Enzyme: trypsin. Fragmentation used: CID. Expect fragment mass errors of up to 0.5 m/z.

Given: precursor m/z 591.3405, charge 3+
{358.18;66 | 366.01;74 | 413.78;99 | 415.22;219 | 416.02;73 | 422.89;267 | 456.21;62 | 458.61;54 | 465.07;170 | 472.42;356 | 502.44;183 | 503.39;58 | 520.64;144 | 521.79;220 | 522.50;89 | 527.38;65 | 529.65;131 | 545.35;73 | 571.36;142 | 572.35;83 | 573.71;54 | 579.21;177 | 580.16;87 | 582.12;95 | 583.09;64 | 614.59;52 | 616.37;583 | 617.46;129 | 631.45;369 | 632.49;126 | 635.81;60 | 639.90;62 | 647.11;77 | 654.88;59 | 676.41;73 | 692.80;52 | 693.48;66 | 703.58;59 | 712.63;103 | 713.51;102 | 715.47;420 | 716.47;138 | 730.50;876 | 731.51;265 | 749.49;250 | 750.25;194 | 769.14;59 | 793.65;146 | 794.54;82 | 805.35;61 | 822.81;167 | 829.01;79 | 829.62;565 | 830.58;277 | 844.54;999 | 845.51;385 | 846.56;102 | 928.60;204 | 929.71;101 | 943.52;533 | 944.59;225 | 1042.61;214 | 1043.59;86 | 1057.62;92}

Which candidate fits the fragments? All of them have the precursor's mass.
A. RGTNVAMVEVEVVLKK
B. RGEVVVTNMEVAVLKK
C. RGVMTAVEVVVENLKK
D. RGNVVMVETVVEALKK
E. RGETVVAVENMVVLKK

Candidate C. Matched b and y ions per candidate: 14 for A, 5 for B, 26 for C, 2 for D and 5 for E.

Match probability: 0.99
What each peak is: b7^2 (358.18), b8-18^2 (413.78), b8^2 (422.89), y8^2 (465.07), b9^2 (472.42), y4 (502.44), y4 M+1 (503.39), b10^2 (521.79), b5-18 (527.38), y9^2 (529.65), b5 (545.35), b11^2 (571.36), y10^2 (579.21), y11^2 (614.59), b6 (616.37), b6 M+1 (617.46), y5 (631.45), y5 M+1 (632.49), b12^2 (635.81), b7 (715.47), b7 M+1 (716.47), y6 (730.50), y6 M+1 (731.51), b14^2 (749.49), y7 (829.62), y7 M+1 (830.58), b8 (844.54), b8 M+1 (845.51), y8 (928.60), y8 M+1 (929.71), b9 (943.52), b9 M+1 (944.59), b10 (1042.61), b10 M+1 (1043.59), y9 (1057.62)